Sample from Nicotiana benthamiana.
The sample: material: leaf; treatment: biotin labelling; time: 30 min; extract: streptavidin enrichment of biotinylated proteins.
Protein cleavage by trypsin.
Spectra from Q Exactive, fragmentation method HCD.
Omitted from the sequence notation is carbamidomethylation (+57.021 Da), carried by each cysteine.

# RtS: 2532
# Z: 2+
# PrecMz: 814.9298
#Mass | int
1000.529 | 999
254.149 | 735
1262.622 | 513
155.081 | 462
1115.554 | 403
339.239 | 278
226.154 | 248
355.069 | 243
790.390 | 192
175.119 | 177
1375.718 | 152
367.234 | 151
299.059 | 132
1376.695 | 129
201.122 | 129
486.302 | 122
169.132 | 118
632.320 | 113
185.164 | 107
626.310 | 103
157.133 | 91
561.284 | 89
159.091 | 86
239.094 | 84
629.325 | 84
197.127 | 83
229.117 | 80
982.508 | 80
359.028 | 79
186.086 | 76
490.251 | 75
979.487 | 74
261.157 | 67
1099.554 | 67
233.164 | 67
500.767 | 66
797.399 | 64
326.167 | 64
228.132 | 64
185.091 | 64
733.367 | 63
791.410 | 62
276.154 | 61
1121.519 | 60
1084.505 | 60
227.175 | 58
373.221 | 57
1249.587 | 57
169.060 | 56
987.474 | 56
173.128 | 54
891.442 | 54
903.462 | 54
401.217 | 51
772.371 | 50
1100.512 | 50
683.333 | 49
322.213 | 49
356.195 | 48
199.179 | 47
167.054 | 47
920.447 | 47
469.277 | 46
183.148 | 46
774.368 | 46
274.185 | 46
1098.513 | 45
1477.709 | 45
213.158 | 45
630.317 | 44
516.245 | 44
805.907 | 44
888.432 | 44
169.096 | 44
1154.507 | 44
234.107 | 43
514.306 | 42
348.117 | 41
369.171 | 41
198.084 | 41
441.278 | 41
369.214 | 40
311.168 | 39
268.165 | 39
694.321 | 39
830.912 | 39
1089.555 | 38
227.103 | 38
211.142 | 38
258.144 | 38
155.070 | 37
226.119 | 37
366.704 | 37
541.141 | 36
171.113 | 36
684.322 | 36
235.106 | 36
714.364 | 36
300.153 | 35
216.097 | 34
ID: GPVIFDPLGTAADVEK
Estimated confidence: 99%
PTMs: none | Molecular formula: C74H117N17O24 | Error: -0.4 ppm | Matched intensity: 62% | Backbone bonds with an ion: 12 of 15 | Precursor neutral mass: 1627.845 Da | Residues whose order the peaks leave open: G1-P2, D13-V14, E15-K16
Assigned peaks:
276.154	y2
490.251	y4
561.284	y5
632.320	y6
733.367	y7
790.390	y8
903.462	y9
1000.529	y10
500.767	y10++
1115.554	y11
1262.622	y12
1375.718	y13
155.081	b2
254.149	b3
367.234	b4
514.306	b5
629.325	b6
258.144	y2-H2O
772.371	y8-H2O
982.508	y10-H2O
1098.513	y11-NH3
226.154	a3
339.239	a4
486.302	a5
169.132	int. PV-CO
171.113	int. LG
183.148	int. PL-CO
185.164	int. VI-CO
197.127	int. PV
201.122	int. VE-CO
211.142	int. PL
213.158	int. VI
229.117	int. VE
233.164	int. IF-CO
261.157	int. IF
268.165	int. PLG
326.167	int. DPL
369.214	int. PLGT